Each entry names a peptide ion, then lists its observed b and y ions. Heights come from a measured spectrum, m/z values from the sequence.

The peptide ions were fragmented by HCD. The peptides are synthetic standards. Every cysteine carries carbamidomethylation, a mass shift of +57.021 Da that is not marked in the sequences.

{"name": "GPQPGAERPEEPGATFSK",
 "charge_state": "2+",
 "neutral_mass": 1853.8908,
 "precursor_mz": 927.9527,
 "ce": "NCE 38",
 "mzs": [147.113,155.081,234.145,283.140,380.193,381.213,482.261,553.298,610.320,687.326,707.372,738.360,786.886,793.395,1019.490,1062.510,1148.533,1218.611,1302.607,1347.654,1373.644,1474.692,1475.713,1572.765,1700.824],
 "intensities": [0.37,0.68,1.00,0.28,0.03,0.38,0.21,0.08,0.07,0.06,0.36,0.07,0.09,0.15,0.22,0.10,0.51,0.08,0.07,0.08,0.08,0.06,0.09,0.58,0.05],
 "label": ["y1","b2","y2","b3","b4","y3","y4","y5","y6","b14^2+","y7","y14^2+","y15^2+","b8","b10","y10","b11","y11","b13","y12","b14","b15","y14","y15","y16"]}

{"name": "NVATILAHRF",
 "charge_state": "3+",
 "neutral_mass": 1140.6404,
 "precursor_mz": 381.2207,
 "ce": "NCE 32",
 "mzs": [166.086,214.119,230.127,265.645,322.187,378.729,459.246,530.283,643.367,756.452,857.499],
 "intensities": [0.16,0.12,0.11,0.12,0.36,0.08,0.39,1.00,0.96,0.25,0.04],
 "label": ["y1","b2","y3^2+","y4^2+","y2","y6^2+","y3","y4","y5","y6","y7"]}

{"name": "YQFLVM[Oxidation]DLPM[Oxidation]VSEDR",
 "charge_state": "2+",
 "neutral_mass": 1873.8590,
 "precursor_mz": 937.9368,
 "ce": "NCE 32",
 "mzs": [175.119,290.146,292.129,419.188,425.192,439.198,506.221,552.282,605.289,612.765,651.350,662.300,752.324,792.376,798.385,849.377,913.412,962.461,1026.496,1077.488,1224.524,1323.592,1436.676,1583.744],
 "intensities": [0.12,0.09,1.00,0.05,0.01,0.56,0.22,0.11,0.08,0.01,0.04,0.02,0.03,0.01,0.01,0.65,0.04,0.24,0.02,0.22,0.28,0.19,0.08,0.07],
 "label": ["y1","y2","b2","y3","y7^2+","b3","y4","b4","y5","y10^2+","b5","y11^2+","y6","y13^2+","b6","y7","b7","y8","b8","y9","y10","y11","y12","y13"]}

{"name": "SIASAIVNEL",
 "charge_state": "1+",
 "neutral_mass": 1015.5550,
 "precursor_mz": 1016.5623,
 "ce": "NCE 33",
 "mzs": [132.102,201.123,261.145,272.160,359.193,375.187,430.230,474.256,543.314,587.340,642.382,756.425,885.468],
 "intensities": [0.01,0.40,0.05,0.79,0.27,0.13,1.00,0.06,0.38,0.02,0.07,0.02,0.08],
 "label": ["y1","b2","y2","b3","b4","y3","b5","y4","b6","y5","b7","b8","b9"]}

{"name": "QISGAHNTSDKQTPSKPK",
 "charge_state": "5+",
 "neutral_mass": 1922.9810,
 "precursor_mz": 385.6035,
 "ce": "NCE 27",
 "mzs": [147.113,244.166,278.676,372.261,386.203,457.277,459.293,489.923,506.228,513.602,514.790,532.609,556.345,558.306,561.620,657.393,665.852,785.452],
 "intensities": [0.14,0.97,0.35,0.18,0.10,0.09,0.32,0.32,0.07,0.24,0.15,0.61,1.00,0.12,0.46,0.37,0.15,0.11],
 "label": ["y1","y2","y5^2+","y3","b4","y8^2+","y4","y13^3+","b10^2+","y14^3+","y9^2+","y15^3+","y5","y10^2+","y16^3+","y6","y12^2+","y7"]}

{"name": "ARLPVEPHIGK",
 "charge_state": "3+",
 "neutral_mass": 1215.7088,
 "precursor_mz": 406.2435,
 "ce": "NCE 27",
 "mzs": [147.113,159.113,171.118,204.134,219.645,227.642,228.146,269.179,276.169,317.218,333.700,340.690,341.230,382.227,438.282,438.751,450.756,454.277,495.293,507.298,535.809,537.351,551.330,573.343,666.393,680.373,763.446,779.441,876.494,900.505],
 "intensities": [0.05,0.01,0.01,0.10,0.20,0.06,0.08,0.02,1.00,0.25,0.07,0.01,0.87,0.02,0.04,0.04,0.15,0.29,0.01,0.03,0.04,0.83,0.82,0.01,0.61,0.11,0.03,0.02,0.01,0.01],
 "label": ["y1","y3^2+","b3^2+","y2","b4^2+","y4^2+","b2","b5^2+","y5^2+","y3","b6^2+","y6^2+","b3","b7^2+","b4","y8^2+","b8^2+","y4","y9^2+","b9^2+","b10^2+","b5","y5","y10^2+","b6","y6","b7","y7","y8","b8"]}